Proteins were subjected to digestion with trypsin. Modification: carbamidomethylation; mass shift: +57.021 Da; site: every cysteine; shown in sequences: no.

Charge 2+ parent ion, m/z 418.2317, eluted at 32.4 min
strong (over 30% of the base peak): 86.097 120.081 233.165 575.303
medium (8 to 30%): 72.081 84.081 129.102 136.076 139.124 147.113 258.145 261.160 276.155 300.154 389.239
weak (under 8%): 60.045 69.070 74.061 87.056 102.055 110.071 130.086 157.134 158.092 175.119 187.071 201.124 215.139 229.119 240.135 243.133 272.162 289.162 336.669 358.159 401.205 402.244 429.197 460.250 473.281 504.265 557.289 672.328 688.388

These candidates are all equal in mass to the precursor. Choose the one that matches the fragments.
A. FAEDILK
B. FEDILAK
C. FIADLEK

C
Matches among the b and y ions: 2 for A, 2 for B and 7 for C.

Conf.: almost certain
Peak assignments: 84.081 = imm. K-NH3, 86.097 = imm. L/I, 102.055 = imm. E, 120.081 = imm. F, 129.102 = y1-H2O, 130.086 = y1-NH3, 147.113 = y1, 187.071 = int(AD), 201.124 = int(DL-CO), 215.139 = int(LE-CO), 229.119 = int(DL), 233.165 = a2, 243.133 = int(LE), 258.145 = y2-H2O, 261.160 = b2, 276.155 = y2, 300.154 = int(IAD), 358.159 = int(DLE), 389.239 = y3, 429.197 = int(ADLE), 504.265 = y4, 557.289 = y5-H2O, 575.303 = y5, 688.388 = y6